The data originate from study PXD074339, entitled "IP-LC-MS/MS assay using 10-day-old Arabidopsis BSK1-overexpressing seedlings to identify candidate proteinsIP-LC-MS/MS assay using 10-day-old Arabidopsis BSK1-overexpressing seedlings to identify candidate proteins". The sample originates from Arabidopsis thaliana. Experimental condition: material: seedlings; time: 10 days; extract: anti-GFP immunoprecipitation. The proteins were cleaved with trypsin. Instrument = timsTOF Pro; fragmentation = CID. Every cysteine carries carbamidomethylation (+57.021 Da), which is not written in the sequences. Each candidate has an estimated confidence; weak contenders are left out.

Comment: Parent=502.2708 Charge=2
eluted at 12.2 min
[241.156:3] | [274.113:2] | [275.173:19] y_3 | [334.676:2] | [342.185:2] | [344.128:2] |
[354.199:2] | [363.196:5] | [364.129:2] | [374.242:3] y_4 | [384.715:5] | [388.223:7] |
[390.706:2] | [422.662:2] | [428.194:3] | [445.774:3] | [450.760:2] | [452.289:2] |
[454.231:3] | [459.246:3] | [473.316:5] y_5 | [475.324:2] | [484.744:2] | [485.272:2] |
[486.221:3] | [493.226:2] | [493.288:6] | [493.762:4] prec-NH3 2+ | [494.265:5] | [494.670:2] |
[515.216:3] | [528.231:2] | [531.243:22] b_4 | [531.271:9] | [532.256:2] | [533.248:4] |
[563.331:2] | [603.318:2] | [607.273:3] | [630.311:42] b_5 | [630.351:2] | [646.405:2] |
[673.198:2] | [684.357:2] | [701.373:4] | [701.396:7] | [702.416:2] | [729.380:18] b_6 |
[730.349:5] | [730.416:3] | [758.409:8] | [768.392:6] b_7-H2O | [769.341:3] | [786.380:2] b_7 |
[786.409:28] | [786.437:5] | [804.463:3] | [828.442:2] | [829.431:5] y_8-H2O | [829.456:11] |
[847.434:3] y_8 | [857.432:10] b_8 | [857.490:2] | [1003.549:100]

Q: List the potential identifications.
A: RCVDVVGAK (confidence 99%)

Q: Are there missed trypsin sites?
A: Number missed: 1, directly after R1.